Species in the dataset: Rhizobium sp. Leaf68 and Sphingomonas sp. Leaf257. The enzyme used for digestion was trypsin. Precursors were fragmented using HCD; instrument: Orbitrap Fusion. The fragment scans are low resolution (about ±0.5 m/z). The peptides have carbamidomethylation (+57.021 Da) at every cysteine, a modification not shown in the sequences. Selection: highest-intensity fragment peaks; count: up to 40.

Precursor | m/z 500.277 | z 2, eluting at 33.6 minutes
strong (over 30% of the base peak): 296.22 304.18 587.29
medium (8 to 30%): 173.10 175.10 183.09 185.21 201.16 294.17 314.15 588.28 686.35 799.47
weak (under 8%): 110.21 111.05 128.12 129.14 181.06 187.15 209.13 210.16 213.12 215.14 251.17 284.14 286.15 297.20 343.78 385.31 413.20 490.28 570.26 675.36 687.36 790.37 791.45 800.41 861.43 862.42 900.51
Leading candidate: VTIVPADER
Match confidence: 99%
Mods: none
Intensity explained: 82%
Cleavages seen: 7 of 8
Neutral mass: 998.539 Da
Peak labels:
173.10: a2
175.10: y1
183.09: b2-18
201.16: b2
294.17: y5(2+)
296.22: b3-18
304.18: y2
314.15: b3
343.78: y6(2+)
385.31: a4
413.20: b4
490.28: y4
570.26: y5-17
587.29: y5
588.28: y5 isotope
686.35: y6
687.36: y6 isotope
799.47: y7
800.41: y7 isotope
900.51: y8